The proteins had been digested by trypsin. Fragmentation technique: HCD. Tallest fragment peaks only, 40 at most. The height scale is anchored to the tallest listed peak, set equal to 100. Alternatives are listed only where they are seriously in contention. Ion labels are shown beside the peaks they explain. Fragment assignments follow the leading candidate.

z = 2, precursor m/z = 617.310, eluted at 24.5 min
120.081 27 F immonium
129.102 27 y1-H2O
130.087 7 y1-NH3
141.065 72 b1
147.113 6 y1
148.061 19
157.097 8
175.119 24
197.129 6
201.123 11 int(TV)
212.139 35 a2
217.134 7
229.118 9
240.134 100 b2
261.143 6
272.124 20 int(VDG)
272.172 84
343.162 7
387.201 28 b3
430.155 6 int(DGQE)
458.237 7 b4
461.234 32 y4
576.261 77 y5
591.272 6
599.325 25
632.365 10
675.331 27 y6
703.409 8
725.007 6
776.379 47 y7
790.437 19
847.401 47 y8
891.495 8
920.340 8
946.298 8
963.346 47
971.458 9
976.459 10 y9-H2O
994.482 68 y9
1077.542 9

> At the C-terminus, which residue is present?
Lysine, symbol K.

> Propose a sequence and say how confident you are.
[Carbamyl]-PVFATVDGQEK
Confidence: 99%
Also possible: -

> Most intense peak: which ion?
m/z 240.134 corresponds to b2, i.e. the first 2 residues (PV), charge 1+.